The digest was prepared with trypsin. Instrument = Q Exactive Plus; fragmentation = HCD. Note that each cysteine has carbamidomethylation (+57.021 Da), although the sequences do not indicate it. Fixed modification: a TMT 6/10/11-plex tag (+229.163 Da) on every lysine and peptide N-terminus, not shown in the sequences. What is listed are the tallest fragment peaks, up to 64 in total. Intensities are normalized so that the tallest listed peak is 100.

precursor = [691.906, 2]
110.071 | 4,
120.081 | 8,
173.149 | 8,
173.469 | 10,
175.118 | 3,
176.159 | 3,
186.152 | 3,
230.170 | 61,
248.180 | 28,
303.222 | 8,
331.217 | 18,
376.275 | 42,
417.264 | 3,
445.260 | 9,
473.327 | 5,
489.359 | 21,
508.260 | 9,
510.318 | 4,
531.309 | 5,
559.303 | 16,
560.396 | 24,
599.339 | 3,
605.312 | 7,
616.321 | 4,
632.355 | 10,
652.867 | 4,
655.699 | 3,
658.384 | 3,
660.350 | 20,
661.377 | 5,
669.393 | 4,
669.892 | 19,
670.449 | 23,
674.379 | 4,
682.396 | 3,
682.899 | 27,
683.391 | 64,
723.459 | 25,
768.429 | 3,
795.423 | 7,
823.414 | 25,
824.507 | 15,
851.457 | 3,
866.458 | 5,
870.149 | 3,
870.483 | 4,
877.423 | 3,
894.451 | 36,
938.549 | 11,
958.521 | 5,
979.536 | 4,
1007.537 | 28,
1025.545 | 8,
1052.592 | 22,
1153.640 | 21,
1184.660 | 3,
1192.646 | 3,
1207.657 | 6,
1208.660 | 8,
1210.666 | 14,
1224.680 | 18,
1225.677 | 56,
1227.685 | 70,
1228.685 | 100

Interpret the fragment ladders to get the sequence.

A neutral mass of 1381.797 Da follows from the precursor at m/z 691.906 with charge 2+.

y series, C-terminal residue first, counted from water plus a proton (19.018):
y1 376.275: +357.257 = K(+229.16)
y2 489.359: +113.084 = L/I
y3 560.396: +71.037 = A
y4 723.459: +163.063 = Y
y5 824.507: +101.048 = T
y6 938.549: +114.042 = N
y7 1052.592: +114.043 = N
MH+ - last y ion: 330.21 = T with the terminal +229.16

Take a proton (1.007) as the start and read the b series from the N-terminus:
b1 331.217: +330.210 = T with the terminal +229.16
b2 445.260: +114.043 = N
b3 559.303: +114.043 = N
b4 660.350: +101.047 = T
b5 823.414: +163.064 = Y
b6 894.451: +71.037 = A
b7 1007.537: +113.086 = L/I
Mass difference, last b ion to MH+ minus H2O: 357.26 = K(+229.16)

We match the spectrum to TNNTYALK, calculated mass 1381.797 Da. These steps cannot tell L from I.

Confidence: 99%
Interpreted peaks: intact tag = 230.170 | a_1 = 303.222 | b_1 = 331.217 | y_1 = 376.275 | a_2 = 417.264 | b_2 = 445.260 | y_2 = 489.359 | a_3 = 531.309 | b_3 = 559.303 | y_3 = 560.396 | a_4 = 632.355 | b_4 = 660.350 | parent-H2O++ = 682.899 | parent-NH3++ = 683.391 | y_4 = 723.459 | a_5 = 795.423 | b_5 = 823.414 | y_5 = 824.507 | a_6 = 866.458 | b_6-NH3 = 877.423 | b_6 = 894.451 | y_6 = 938.549 | a_7 = 979.536 | b_7 = 1007.537 | y_7 = 1052.592